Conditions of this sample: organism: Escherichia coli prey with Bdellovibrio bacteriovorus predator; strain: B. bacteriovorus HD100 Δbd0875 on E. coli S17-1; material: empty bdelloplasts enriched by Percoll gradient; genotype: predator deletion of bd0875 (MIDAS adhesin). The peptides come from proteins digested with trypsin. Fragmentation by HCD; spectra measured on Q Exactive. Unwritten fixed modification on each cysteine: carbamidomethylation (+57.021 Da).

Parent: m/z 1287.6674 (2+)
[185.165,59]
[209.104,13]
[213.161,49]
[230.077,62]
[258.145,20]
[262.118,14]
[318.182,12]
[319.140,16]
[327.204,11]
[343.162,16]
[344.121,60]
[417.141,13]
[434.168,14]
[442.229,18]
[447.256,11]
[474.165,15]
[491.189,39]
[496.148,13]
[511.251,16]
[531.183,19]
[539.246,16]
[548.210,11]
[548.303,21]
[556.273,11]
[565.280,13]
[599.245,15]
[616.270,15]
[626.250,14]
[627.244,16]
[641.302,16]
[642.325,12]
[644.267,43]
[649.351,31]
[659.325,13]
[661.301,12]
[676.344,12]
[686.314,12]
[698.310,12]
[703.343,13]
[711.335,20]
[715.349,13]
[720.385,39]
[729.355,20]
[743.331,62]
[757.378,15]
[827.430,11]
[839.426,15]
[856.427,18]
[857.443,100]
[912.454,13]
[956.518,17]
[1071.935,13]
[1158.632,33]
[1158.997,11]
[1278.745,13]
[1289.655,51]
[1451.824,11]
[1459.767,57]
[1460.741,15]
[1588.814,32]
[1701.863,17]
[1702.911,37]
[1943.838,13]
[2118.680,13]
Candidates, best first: {"VINDNFGIIEGLMTTVHATTATQK": "secure, 99%"}
Modifications: none
Calculated monoisotopic mass: 2573.3159 Da
Mass error: +1.7 ppm
Intensity explained: 66%
Bond coverage: 16 of 23
Stretches of unproven order: V1-I2, G7-I8, G11-L12, A21-K24
Ion assignments: y8 at 857.443; int ND at 230.077; b7-NH3 at 743.331; int NDN at 344.121; a2 at 185.165; y14 at 1459.767; y12 at 1289.655; b2 at 213.161; y7 at 720.385; int NDNF at 491.189; y11 at 1158.632; y15 at 1588.814; y6 at 649.351; y5 at 548.303; y2-NH3 at 258.145; b4 at 442.229; b8-NH3 at 856.427; y9 at 956.518; y16 at 1701.863; int IND at 343.162; int NFG at 319.140; b5-NH3 at 539.246; y8-H2O at 839.426; int DNFG at 434.168; int NF at 262.118; b6 at 703.343; int HA at 209.104; b6-NH3 at 686.314; int FGI at 318.182; y4 at 447.256; b3 at 327.204; b5 at 556.273